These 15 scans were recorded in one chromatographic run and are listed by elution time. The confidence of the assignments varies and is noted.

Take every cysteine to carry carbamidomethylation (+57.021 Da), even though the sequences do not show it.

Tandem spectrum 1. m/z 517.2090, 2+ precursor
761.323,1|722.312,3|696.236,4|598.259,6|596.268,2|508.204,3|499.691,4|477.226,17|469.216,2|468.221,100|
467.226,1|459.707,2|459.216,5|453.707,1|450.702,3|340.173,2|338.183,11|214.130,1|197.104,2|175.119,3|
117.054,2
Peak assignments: [(175.119, "y1"), (338.183, "y2"), (467.226, "y3"), (596.268, "y4"), (214.130, "b2"), (696.236, "b6"), (722.312, "y6-H3PO4"), (197.104, "b2-NH3"), (340.173, "b4-H3PO4"), (469.216, "b5-H3PO4"), (598.259, "b6-H3PO4"), (761.323, "b7-H3PO4"), (468.221, "p-H3PO4++"), (508.204, "p-H2O++")]
First choice: GRGS[+79.9663]EEYR - 99%
Measured neutral mass: 1032.403 Da

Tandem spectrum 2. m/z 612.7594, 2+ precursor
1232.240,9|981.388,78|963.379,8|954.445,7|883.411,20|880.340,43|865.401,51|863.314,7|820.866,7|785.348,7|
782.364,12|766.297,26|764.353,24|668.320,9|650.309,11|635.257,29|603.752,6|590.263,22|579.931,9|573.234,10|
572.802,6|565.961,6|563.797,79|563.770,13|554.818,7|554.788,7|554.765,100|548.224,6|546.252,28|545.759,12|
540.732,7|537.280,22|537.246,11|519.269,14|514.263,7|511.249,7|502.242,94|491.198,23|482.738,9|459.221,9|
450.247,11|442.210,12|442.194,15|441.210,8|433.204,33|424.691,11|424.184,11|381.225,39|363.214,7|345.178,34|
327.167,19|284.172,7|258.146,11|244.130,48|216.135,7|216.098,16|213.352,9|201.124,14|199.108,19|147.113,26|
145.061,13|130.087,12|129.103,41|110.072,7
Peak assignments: [(147.113, "y1"), (284.172, "y2"), (381.225, "y3"), (548.224, "y4"), (635.257, "y5"), (766.297, "y6"), (880.340, "y7"), (981.388, "y8"), (491.198, "y8++"), (540.732, "y9++"), (145.061, "b2"), (244.130, "b3"), (345.178, "b4"), (459.221, "b5"), (590.263, "b6"), (129.103, "y1-H2O"), (130.087, "y1-NH3"), (363.214, "y3-H2O"), (450.247, "y4-H3PO4"), (537.280, "y5-H3PO4"), (668.320, "y6-H3PO4"), (782.364, "y7-H3PO4"), (863.314, "y7-NH3"), (883.411, "y8-H3PO4"), (963.379, "y8-H2O"), (442.210, "y8-H3PO4++"), (327.167, "b4-H2O"), (441.210, "b5-H2O"), (442.194, "b5-NH3"), (573.234, "b6-NH3"), (216.135, "a3"), (563.770, "p-H3PO4++"), (603.752, "p-H2O++"), (201.124, "int. VT"), (216.098, "int. TN"), (258.146, "int. GVT"), (110.072, "imm(H)")]
First choice: SGVTNMSS[+79.9663]PHK - 99%
Measured neutral mass: 1223.504 Da

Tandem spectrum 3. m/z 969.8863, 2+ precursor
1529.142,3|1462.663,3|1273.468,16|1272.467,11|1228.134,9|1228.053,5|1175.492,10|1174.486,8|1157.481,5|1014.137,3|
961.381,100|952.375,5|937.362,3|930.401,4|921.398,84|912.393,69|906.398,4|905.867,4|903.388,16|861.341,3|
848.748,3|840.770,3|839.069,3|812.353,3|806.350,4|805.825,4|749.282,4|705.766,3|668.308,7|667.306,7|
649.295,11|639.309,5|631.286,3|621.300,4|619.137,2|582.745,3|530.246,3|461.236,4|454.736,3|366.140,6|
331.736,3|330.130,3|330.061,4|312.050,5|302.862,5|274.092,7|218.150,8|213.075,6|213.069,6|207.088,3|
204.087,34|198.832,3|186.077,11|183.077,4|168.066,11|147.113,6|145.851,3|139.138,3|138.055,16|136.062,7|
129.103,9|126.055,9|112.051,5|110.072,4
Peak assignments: [(147.113, "y1"), (218.150, "y2"), (461.236, "y4"), (806.350, "y7"), (1272.467, "y11"), (330.130, "b3"), (530.246, "b5"), (667.306, "b6"), (129.103, "y1-H2O"), (1174.486, "y11-H3PO4"), (183.077, "b2-H2O"), (649.295, "b6-H2O"), (639.309, "a6"), (110.072, "imm(H)"), (1175.492, "y11-H3PO4 isotope"), (1273.468, "y11 isotope")]
First choice: EAELSHPSS[+79.9663]DSEENEAK - 55% / EAELSHPS[+79.9663]SDSEENEAK - 35%
Measured neutral mass: 1937.758 Da

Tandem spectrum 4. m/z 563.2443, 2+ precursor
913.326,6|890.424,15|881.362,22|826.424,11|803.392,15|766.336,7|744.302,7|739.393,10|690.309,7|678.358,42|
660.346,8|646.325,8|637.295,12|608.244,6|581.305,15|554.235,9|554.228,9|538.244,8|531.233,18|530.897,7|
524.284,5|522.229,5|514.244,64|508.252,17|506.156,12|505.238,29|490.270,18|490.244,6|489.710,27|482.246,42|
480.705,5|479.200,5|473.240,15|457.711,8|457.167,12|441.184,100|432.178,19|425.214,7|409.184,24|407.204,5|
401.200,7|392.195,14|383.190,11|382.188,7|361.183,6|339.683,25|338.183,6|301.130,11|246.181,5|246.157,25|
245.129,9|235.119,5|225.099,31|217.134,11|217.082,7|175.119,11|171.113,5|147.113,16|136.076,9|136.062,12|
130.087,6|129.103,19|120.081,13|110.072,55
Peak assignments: [(147.113, "y1"), (246.181, "y2"), (490.270, "y4"), (744.302, "y6"), (881.362, "y7"), (441.184, "y7++"), (489.710, "y8++"), (245.129, "b2"), (382.188, "b3"), (129.103, "y1-H2O"), (130.087, "y1-NH3"), (473.240, "y4-NH3"), (646.325, "y6-H3PO4"), (392.195, "y7-H3PO4++"), (409.184, "y7-CH4SO++"), (432.178, "y7-H2O++"), (457.711, "y8-CH4SO++"), (480.705, "y8-H2O++"), (538.244, "b5-H3PO4"), (217.134, "a2"), (554.235, "p-H2O++"), (110.072, "imm(H)"), (120.081, "imm(F)")]
First choice: FPHSS[+79.9663]PM[+15.9949]VK - 65% / FPHS[+79.9663]SPM[+15.9949]VK - 35%
Measured neutral mass: 1124.474 Da

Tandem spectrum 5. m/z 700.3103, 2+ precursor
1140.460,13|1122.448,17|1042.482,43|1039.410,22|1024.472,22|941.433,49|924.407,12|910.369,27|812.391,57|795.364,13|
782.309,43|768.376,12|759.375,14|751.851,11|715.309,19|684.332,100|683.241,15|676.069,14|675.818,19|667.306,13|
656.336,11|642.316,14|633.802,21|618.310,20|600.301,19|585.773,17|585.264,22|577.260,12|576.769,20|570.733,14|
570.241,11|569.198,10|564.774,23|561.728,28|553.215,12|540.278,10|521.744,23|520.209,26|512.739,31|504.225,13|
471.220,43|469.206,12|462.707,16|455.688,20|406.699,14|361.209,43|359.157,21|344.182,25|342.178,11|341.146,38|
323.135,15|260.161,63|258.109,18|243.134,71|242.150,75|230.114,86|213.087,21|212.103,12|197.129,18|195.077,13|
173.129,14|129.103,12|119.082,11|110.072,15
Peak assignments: [(260.161, "y2"), (361.209, "y3"), (618.310, "y5"), (569.198, "b5"), (683.241, "b6"), (782.309, "b7"), (910.369, "b8"), (455.688, "b8++"), (1039.410, "b9"), (520.209, "b9++"), (1140.460, "b10"), (570.733, "b10++"), (242.150, "y2-H2O"), (243.134, "y2-NH3"), (344.182, "y3-NH3"), (600.301, "y5-H2O"), (342.178, "b4-H3PO4"), (471.220, "b5-H3PO4"), (585.264, "b6-H3PO4"), (684.332, "b7-H3PO4"), (812.391, "b8-H3PO4"), (406.699, "b8-H3PO4++"), (941.433, "b9-H3PO4"), (1042.482, "b10-H3PO4"), (1122.448, "b10-H2O"), (521.744, "b10-H3PO4++"), (561.728, "b10-H2O++"), (585.773, "b11-H3PO4++"), (212.103, "int. TQ-H2O"), (230.114, "int. TQ"), (258.109, "int. QE"), (341.146, "int. QET-H2O"), (359.157, "int. QET")]
First choice: SGS[+79.9663]KENVQETQI - 65% / S[+79.9663]GSKENVQETQI - 30%
Measured neutral mass: 1398.606 Da

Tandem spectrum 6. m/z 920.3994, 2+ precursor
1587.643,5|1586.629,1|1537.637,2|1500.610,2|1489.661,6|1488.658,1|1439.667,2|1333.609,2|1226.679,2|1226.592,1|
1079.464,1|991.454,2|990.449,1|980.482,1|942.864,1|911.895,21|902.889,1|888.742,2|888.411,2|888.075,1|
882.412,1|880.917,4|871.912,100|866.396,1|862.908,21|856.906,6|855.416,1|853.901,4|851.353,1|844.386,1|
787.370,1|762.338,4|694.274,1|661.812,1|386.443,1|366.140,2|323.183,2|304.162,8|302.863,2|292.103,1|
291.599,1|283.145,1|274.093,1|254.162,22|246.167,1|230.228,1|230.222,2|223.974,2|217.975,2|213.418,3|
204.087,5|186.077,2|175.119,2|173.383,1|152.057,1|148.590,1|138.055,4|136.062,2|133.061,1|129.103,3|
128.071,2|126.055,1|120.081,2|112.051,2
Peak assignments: [(175.119, "y1"), (304.162, "y2"), (762.338, "y6"), (990.449, "y8"), (1586.629, "y13"), (254.162, "b2"), (1488.658, "y13-H3PO4"), (323.183, "b3-H3PO4"), (980.482, "b9-H3PO4"), (991.454, "y8 isotope")]
First choice: RPS[+79.9663]SLNDLDQSQDER - 65% / RPSS[+79.9663]LNDLDQSQDER - 20%
Measured neutral mass: 1838.784 Da

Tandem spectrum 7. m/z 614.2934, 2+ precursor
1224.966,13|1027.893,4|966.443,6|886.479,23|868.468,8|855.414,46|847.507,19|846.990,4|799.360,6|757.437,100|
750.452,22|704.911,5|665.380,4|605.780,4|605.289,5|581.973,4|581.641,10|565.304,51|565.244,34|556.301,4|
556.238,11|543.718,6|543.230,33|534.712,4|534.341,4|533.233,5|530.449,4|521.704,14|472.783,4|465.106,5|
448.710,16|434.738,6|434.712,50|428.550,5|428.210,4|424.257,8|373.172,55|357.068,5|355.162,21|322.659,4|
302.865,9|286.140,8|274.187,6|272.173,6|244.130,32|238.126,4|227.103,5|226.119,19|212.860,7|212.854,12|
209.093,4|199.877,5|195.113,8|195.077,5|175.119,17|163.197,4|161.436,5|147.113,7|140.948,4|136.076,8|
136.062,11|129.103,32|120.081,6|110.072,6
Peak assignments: [(175.119, "y1"), (274.187, "y2"), (534.341, "y4"), (855.414, "y7"), (428.210, "y7++"), (244.130, "b2"), (373.172, "b3"), (757.437, "y7-H3PO4"), (886.479, "y8-H3PO4"), (966.443, "y8-H2O"), (226.119, "b2-H2O"), (227.103, "b2-NH3"), (355.162, "b3-H2O"), (565.304, "p-H3PO4++"), (605.289, "p-H2O++"), (605.780, "p-NH3++"), (120.081, "imm(F)")]
First choice: DKEPGS[+79.9663]FIVR - 99%
Measured neutral mass: 1226.572 Da

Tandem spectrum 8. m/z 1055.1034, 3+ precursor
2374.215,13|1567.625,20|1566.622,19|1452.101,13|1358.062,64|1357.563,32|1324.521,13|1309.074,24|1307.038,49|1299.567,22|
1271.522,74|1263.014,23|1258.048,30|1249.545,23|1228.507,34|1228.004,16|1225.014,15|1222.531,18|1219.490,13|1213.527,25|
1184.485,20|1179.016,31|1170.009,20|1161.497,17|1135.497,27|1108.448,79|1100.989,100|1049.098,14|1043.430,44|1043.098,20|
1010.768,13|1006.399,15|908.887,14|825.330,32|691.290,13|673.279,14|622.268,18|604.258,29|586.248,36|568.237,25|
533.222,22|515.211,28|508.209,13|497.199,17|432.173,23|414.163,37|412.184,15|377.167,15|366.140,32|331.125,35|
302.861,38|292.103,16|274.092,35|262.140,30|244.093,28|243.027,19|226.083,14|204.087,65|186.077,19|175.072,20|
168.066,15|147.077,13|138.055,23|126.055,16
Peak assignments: [(262.140, "y2"), (377.167, "y3"), (508.209, "y4"), (825.330, "y7"), (1108.448, "y10"), (1324.521, "y12"), (1566.622, "y15"), (908.887, "y17++"), (1100.989, "y21++"), (1184.485, "y22++"), (1228.004, "y23++"), (1271.522, "y24++"), (1307.038, "y25++"), (1357.563, "y26++"), (175.072, "b2"), (622.268, "b7"), (497.199, "y9-H2O++"), (1219.490, "y11-H2O"), (1135.497, "y22-H3PO4++"), (1179.016, "y23-H3PO4++"), (1222.531, "y24-H3PO4++"), (1263.014, "y24-NH3++"), (1258.048, "y25-H3PO4++"), (244.093, "b3-H2O"), (331.125, "b4-H2O"), (432.173, "b5-H2O"), (533.222, "b6-H2O"), (604.258, "b7-H2O"), (691.290, "b8-H2O"), (147.077, "a2"), (1049.098, "p-H2O+++"), (1228.507, "y23++ isotope"), (1358.062, "y26++ isotope"), (1567.625, "y15 isotope")]
First choice: SSSSTTASSS[+79.9663]PSTVIHGANSEPADSTEMDDK - 98%
Measured neutral mass: 3162.288 Da

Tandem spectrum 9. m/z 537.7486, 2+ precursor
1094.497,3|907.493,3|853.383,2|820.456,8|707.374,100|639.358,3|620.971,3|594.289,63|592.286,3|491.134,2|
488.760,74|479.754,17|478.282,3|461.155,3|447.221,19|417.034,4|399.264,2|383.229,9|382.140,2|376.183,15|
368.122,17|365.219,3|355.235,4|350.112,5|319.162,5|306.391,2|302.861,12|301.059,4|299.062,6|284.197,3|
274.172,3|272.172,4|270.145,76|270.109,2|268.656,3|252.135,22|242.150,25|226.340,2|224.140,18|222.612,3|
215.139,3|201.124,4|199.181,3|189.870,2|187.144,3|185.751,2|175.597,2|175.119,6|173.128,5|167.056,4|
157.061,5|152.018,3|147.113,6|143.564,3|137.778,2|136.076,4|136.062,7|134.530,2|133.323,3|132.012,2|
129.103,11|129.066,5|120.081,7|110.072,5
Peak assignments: [(147.113, "y1"), (319.162, "y3"), (376.183, "y4"), (447.221, "y5"), (594.289, "y6"), (707.374, "y7"), (820.456, "y8"), (907.493, "y9"), (368.122, "b3"), (129.103, "y1-H2O"), (157.061, "b2-H3PO4"), (270.145, "b3-H3PO4"), (350.112, "b3-H2O"), (383.229, "b4-H3PO4"), (488.760, "p-H3PO4++"), (129.066, "int. AG"), (173.128, "int. SI-CO"), (201.124, "int. SI"), (120.081, "imm(F)")]
First choice: S[+79.9663]SIIFAGGDK - 95%
Measured neutral mass: 1073.483 Da

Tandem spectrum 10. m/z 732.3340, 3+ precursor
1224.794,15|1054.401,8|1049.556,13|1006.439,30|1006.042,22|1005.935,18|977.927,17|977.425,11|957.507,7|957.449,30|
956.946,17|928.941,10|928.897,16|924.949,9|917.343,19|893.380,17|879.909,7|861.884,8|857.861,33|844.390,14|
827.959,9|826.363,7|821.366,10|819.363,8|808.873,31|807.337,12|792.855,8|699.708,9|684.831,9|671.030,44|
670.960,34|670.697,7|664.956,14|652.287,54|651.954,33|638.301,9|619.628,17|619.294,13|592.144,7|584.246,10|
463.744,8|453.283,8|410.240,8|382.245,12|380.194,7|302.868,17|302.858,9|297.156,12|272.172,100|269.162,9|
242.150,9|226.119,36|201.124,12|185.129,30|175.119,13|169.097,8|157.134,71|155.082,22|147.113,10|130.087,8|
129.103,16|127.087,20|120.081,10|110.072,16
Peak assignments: [(175.119, "y1"), (272.172, "y2"), (917.343, "y7"), (1054.401, "y8"), (584.246, "y9++"), (807.337, "y13++"), (857.861, "y14++"), (893.380, "y15++"), (928.897, "y16++"), (977.425, "y17++"), (651.954, "y17+++"), (1005.935, "y18++"), (670.960, "y18+++"), (185.129, "b2"), (242.150, "b3"), (410.240, "b5"), (819.363, "y7-H3PO4"), (684.831, "y12-H3PO4++"), (808.873, "y14-H3PO4++"), (844.390, "y15-H3PO4++"), (879.909, "y16-H3PO4++"), (956.946, "y18-H3PO4++"), (157.134, "a2"), (382.245, "a5"), (127.087, "int. GP-CO"), (155.082, "int. GP"), (169.097, "int. PA"), (226.119, "int. GPA"), (297.156, "int. GPAA"), (380.194, "int. ELH"), (110.072, "imm(H)"), (652.287, "y17+++ isotope"), (957.449, "y18-H3PO4++ isotope"), (977.927, "y17++ isotope"), (1006.439, "y18++ isotope")]
First choice: ALGPAATM[+15.9949]AVELHYEEGS[+79.9663]PR - 99%
Measured neutral mass: 2193.980 Da

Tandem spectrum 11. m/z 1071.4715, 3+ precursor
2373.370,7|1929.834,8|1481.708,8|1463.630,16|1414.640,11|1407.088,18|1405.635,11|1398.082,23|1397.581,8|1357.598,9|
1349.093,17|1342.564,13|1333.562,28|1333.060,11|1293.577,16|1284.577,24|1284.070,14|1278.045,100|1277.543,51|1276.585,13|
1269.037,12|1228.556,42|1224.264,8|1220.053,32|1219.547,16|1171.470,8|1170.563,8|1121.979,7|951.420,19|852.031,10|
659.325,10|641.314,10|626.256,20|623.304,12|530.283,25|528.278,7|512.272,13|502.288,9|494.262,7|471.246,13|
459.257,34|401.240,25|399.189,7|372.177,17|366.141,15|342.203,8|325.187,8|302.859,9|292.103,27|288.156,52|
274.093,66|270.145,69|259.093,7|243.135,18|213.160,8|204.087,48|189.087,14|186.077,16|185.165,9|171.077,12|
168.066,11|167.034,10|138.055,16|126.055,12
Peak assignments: [(459.257, "y4"), (626.256, "y5"), (951.420, "y8"), (1277.543, "y22++"), (189.087, "b2"), (288.156, "b3"), (401.240, "b4"), (530.283, "b5"), (659.325, "b6"), (528.278, "y5-H3PO4"), (1228.556, "y22-H3PO4++"), (1269.037, "y22-NH3++"), (1333.060, "y23-H2O++"), (1333.562, "y23-NH3++"), (1397.581, "y24-H2O++"), (1398.082, "y24-NH3++"), (171.077, "b2-H2O"), (270.145, "b3-H2O"), (512.272, "b5-H2O"), (641.314, "b6-H2O"), (502.288, "a5"), (185.165, "int. VL-CO"), (213.160, "int. VL"), (243.135, "int. LE"), (259.093, "int. EE"), (325.187, "int. PVQ"), (342.203, "int. VLE"), (372.177, "int. LEE"), (471.246, "int. VLEE"), (1278.045, "y22++ isotope")]
First choice: STVLEEPVQEDATQETHISS[+79.9663]PVES[+79.9663]PSQK - 40% / STVLEEPVQEDATQETHIS[+79.9663]SPVES[+79.9663]PSQK - 35% / STVLEEPVQEDATQET[+79.9663]HISSPVES[+79.9663]PSQK - 10%
Measured neutral mass: 3211.393 Da

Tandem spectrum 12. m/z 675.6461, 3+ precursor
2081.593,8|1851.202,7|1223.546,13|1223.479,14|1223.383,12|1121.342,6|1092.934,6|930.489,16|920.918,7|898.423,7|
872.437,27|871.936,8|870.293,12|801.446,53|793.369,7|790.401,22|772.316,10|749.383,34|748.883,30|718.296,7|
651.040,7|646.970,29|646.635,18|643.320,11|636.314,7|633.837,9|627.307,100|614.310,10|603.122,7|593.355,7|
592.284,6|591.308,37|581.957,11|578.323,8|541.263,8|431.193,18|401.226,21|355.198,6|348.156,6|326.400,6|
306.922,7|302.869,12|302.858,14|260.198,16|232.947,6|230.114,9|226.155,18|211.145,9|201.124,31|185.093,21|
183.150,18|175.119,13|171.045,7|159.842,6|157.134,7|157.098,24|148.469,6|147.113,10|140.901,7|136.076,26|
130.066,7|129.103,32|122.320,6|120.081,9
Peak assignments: [(175.119, "y1"), (591.308, "y4"), (801.446, "y6"), (401.226, "y6++"), (930.489, "y7"), (578.323, "y9++"), (748.883, "y12++"), (920.918, "y14++"), (646.635, "y15+++"), (185.093, "b2"), (348.156, "b3"), (870.293, "b7"), (633.837, "y10-H2O++"), (790.401, "y13-H3PO4++"), (871.936, "y14-H3PO4++"), (431.193, "b4-H3PO4"), (772.316, "b7-H3PO4"), (157.098, "a2"), (355.198, "int. EPK"), (136.076, "imm(Y)"), (646.970, "y15+++ isotope"), (749.383, "y12++ isotope")]
First choice: SPYT[+79.9663]PDEPKEPIWVMR - 99%
Measured neutral mass: 2023.916 Da

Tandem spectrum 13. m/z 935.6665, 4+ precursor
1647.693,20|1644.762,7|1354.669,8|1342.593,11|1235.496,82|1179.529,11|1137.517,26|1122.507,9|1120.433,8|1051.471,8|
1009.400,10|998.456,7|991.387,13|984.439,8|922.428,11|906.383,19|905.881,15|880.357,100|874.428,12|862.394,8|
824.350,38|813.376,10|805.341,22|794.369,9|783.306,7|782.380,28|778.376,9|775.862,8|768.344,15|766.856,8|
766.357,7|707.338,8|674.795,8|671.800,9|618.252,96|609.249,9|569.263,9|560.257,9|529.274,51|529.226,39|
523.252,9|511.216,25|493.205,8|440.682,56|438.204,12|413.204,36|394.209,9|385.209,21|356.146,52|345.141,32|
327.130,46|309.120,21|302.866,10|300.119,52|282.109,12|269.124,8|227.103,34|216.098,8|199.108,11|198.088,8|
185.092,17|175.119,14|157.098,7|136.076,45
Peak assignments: [(175.119, "y1"), (529.274, "y4"), (783.306, "y6"), (880.357, "y7"), (440.682, "y7++"), (1009.400, "y8"), (1235.496, "y10"), (618.252, "y10++"), (674.795, "y11++"), (1647.693, "y14"), (824.350, "y14++"), (905.881, "y15++"), (345.141, "b3"), (529.226, "b5"), (794.369, "b8"), (922.428, "b9"), (1051.471, "b10"), (1122.507, "b11"), (1179.529, "b12"), (1342.593, "b13"), (782.380, "y7-H3PO4"), (991.387, "y8-H2O"), (1120.433, "y9-H2O"), (1137.517, "y10-H3PO4"), (569.263, "y10-H3PO4++"), (327.130, "b3-H2O"), (511.216, "b5-H2O"), (609.249, "b6-NH3"), (157.098, "int. PS-CO"), (185.092, "int. PS"), (198.088, "int. SQ-H2O"), (199.108, "int. PE-CO"), (216.098, "int. SQ"), (227.103, "int. PE"), (282.109, "int. PSD-H2O"), (300.119, "int. PSD"), (356.146, "int. PEE"), (394.209, "int. PPAQ"), (413.204, "int. PSDL"), (523.252, "int. PPAQE"), (136.076, "imm(Y)"), (906.383, "y15++ isotope")]
First choice: ESQPSPPAQEAGYSTLAQSYPSDLPEEPSS[+79.9663]PQER - 80% / ESQPSPPAQEAGYSTLAQSYPSDLPEEPS[+79.9663]SPQER - 15%
Measured neutral mass: 3738.637 Da

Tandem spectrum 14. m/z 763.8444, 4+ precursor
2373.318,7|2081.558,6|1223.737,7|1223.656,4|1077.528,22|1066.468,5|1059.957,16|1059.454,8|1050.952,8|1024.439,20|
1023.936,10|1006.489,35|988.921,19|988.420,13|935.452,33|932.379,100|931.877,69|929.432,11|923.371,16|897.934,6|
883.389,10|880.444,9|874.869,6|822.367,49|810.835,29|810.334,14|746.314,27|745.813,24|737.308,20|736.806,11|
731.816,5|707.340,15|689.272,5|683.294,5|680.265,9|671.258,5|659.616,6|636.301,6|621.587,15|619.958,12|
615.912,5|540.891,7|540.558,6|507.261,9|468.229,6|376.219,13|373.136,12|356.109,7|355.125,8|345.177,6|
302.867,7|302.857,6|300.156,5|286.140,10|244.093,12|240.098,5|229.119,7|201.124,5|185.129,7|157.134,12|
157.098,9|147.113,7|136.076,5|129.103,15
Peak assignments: [(147.113, "y1"), (376.219, "y3"), (507.261, "y4"), (636.301, "y5"), (707.340, "y6"), (822.367, "y7"), (935.452, "y8"), (468.229, "y8++"), (1006.489, "y9"), (1077.528, "y10"), (731.816, "y27++++"), (345.177, "b3"), (689.272, "b13++"), (745.813, "b14++"), (810.334, "b15++"), (540.558, "b15+++"), (931.877, "b17++"), (621.587, "b17+++"), (988.420, "b18++"), (1023.936, "b19++"), (1059.454, "b20++"), (129.103, "y1-H2O"), (680.265, "b13-H2O++"), (736.806, "b14-H2O++"), (923.371, "b17-NH3++"), (1050.952, "b20-NH3++"), (157.134, "int. LA-CO"), (185.129, "int. LA"), (201.124, "int. DL-CO"), (229.119, "int. DL"), (244.093, "int. QD"), (300.156, "int. DLA"), (355.125, "int. EQD-H2O"), (373.136, "int. EQD"), (540.891, "b15+++ isotope"), (737.308, "b14-H2O++ isotope"), (746.314, "b14++ isotope"), (932.379, "b17++ isotope"), (988.921, "b18++ isotope"), (1024.439, "b19++ isotope"), (1059.957, "b20++ isotope")]
First choice: KSEPSS[+79.9663]PDHGSSTIEQDLAALDAEMTQK - 55% / KSEPS[+79.9663]SPDHGSSTIEQDLAALDAEMTQK - 25% / KSEPSSPDHGS[+79.9663]STIEQDLAALDAEMTQK - 10% / KSEPSSPDHGSS[+79.9663]TIEQDLAALDAEMTQK - 5%
Measured neutral mass: 3051.348 Da

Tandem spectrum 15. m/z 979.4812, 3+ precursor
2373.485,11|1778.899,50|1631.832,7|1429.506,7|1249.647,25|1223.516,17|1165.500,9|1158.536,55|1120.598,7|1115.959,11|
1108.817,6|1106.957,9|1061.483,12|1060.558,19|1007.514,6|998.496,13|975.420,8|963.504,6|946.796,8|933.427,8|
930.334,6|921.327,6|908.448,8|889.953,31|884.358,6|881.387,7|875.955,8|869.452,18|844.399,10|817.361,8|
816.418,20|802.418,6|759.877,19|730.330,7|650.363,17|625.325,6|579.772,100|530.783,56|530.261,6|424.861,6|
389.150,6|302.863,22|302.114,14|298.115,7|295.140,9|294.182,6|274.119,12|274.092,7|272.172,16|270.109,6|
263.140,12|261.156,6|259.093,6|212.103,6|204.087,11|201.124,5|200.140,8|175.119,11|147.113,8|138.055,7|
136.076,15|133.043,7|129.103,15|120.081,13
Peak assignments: [(175.119, "y1"), (272.172, "y2"), (650.363, "y6"), (817.361, "y7"), (1061.483, "y9"), (1158.536, "y10"), (579.772, "y10++"), (844.399, "y15++"), (908.448, "b8"), (1007.514, "b9"), (1120.598, "b10"), (1249.647, "b11"), (625.325, "b11++"), (759.877, "b14++"), (1631.832, "b15"), (816.418, "b15++"), (1778.899, "b16"), (889.953, "b16++"), (963.504, "y9-H3PO4"), (530.783, "y10-H3PO4++"), (270.109, "int. PGD"), (530.261, "int. PGDLF"), (120.081, "imm(F)")]
First choice: GIKDDEHIVLEPGDLFPPFS[+79.9663]PPPSPR - 65% / GIKDDEHIVLEPGDLFPPFSPPPS[+79.9663]PR - 25%
Measured neutral mass: 2935.422 Da

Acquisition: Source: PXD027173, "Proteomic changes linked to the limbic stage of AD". Biological source: Homo sapiens. Experimental condition: material: brain tissue, entorhinal cortex; clinical group: Alzheimer's disease (Braak stage III-IV); extract: Fe(III)-IMAC phosphopeptide enrichment. Digestion was done with trypsin. The peptide ions were fragmented by HCD; the mass spectrometer was Q Exactive HF.